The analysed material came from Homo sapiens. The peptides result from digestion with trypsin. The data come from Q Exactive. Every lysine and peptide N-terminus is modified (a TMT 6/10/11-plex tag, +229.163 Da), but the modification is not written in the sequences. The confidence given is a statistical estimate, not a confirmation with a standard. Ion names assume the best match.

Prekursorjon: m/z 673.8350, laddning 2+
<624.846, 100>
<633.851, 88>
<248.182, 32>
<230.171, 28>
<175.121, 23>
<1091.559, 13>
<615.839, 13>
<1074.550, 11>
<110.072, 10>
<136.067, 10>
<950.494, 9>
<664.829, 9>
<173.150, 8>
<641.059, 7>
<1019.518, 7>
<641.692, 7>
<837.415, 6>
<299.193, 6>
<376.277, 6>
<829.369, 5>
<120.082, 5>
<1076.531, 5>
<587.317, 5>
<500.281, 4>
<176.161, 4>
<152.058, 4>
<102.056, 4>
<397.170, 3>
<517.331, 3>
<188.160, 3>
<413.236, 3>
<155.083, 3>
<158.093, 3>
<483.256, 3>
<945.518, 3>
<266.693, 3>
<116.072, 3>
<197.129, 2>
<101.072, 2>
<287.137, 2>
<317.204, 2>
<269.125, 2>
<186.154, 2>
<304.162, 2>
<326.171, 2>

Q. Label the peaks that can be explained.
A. 175.12: y1 +R; 304.16: y2 +E; 500.28: y4 +PV; 587.32: y5 +S; 837.42: y7 +SY; 950.49: y8 +L; 397.17: b1 +S(+79.97); 158.09: y1-NH3; 287.14: y2-NH3; 483.26: y4-NH3; 829.37: b5-H2O; 945.52: b7-H3PO4; 624.85: precursor-H3PO4^2; 664.83: precursor-H2O^2; 326.17: int(PVE); 102.06: imm(E); 230.17: whole tag

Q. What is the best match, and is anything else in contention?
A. S(+79.97)LSYSPVER - confident

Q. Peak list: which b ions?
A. b1.

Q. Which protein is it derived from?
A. Serine/arginine repetitive matrix protein 2 (SRRM2, Q9UQ35), residues 2690 to 2698.